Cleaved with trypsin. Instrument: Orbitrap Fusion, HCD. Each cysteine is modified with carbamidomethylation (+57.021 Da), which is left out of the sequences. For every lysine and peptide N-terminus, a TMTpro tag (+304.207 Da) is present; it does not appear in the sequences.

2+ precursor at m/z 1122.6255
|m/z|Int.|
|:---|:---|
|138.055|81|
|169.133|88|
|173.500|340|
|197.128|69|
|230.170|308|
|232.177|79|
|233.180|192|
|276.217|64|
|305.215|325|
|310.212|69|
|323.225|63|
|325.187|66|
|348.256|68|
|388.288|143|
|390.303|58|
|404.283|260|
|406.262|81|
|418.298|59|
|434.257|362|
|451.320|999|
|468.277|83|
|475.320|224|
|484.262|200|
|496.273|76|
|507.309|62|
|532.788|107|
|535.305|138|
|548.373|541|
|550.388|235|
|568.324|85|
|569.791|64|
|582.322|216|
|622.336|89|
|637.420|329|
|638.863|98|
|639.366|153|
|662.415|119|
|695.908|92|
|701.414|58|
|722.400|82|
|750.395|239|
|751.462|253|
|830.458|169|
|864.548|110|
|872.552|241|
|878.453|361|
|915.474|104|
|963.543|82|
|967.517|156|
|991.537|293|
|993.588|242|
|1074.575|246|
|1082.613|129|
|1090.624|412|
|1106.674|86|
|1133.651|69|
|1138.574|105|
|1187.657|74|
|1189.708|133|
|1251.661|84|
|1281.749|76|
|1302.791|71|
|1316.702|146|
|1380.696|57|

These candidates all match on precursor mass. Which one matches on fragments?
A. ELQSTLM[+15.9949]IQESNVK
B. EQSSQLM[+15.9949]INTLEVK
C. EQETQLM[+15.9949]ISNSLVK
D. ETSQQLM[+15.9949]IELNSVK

ETSQQLM[+15.9949]IELNSVK, option D. The b and y ion matches total 4 for A, 3 for B, 5 for C and 16 for D.

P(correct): 99%
Assigned peaks:
305.215	whole tag
406.262	a1
434.257	b1
451.320	y1
507.309	a2
535.305	b2
550.388	y2
622.336	b3
637.420	y3
722.400	a4
750.395	b4
751.462	y4
864.548	y5
878.453	b5
963.543	a6
991.537	b6
993.588	y6
1074.575	b7-CH4SO
1090.624	parent-CH4SO^2+
1106.674	y7
1138.574	b7
1187.657	b8-CH4SO
1189.708	y8-CH4SO
1251.661	b8
1302.791	y9-CH4SO
1316.702	b9-CH4SO
1380.696	b9